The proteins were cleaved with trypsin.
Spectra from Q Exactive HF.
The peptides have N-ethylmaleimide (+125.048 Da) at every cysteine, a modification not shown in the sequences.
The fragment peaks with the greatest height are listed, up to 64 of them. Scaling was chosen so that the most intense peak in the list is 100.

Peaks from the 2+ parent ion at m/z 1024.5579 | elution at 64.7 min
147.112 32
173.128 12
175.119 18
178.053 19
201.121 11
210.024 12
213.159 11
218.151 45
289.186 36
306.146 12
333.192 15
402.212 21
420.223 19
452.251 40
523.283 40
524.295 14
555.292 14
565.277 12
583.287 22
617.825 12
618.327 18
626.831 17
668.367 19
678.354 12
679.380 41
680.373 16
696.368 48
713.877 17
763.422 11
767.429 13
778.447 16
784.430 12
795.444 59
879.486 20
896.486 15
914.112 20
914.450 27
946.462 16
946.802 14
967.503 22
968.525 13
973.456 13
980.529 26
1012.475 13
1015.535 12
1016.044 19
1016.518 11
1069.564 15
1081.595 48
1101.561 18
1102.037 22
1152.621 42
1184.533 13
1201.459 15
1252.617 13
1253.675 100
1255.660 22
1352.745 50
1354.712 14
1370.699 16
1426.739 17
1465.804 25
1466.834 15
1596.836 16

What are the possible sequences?
KGFSYLVTATTTVGVAYAAK
Certainty: 99%

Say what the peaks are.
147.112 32 y1+
173.128 12 ?
175.119 18 ?
178.053 19 ?
201.121 11 y2-NH3+
210.024 12 ?
213.159 11 internal LV
218.151 45 y2+
289.186 36 y3+
306.146 12 internal AYA
333.192 15 b3+
402.212 21 b4-H2O+
420.223 19 b4+
452.251 40 y4+
523.283 40 y5+
524.295 14 ?
555.292 14 a5+
565.277 12 b5-H2O+
583.287 22 b5+
617.825 12 ?
618.327 18 y13-H2O++
626.831 17 b12-H2O++
668.367 19 y14-NH3++
678.354 12 b6-H2O+
679.380 41 y7+
680.373 16 ?
696.368 48 b6+
713.877 17 b14++
763.422 11 b15++
767.429 13 ?
778.447 16 y8+
784.430 12 ?
795.444 59 b7+
879.486 20 y9+
896.486 15 b8+
914.112 20 ?
914.450 27 ?
946.462 16 ?
946.802 14 ?
967.503 22 ?
968.525 13 ?
973.456 13 ?
980.529 26 y10+
1012.475 13 ?
1015.535 12 precursor-H2O++
1016.044 19 precursor-NH3++
1016.518 11 ?
1069.564 15 ?
1081.595 48 y11+
1101.561 18 ?
1102.037 22 ?
1152.621 42 y12+
1184.533 13 ?
1201.459 15 ?
1252.617 13 ?
1253.675 100 y13+
1255.660 22 ?
1352.745 50 y14+
1354.712 14 ?
1370.699 16 ?
1426.739 17 b14+
1465.804 25 y15+
1466.834 15 ?
1596.836 16 b16+

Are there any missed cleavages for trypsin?
1, C-terminal to K1.

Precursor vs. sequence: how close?
Expected m/z 1024.5568; deviation +1.1 ppm.

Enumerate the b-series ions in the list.
b3, b4, b5, b6, b7, b8, b14, b15 and b16.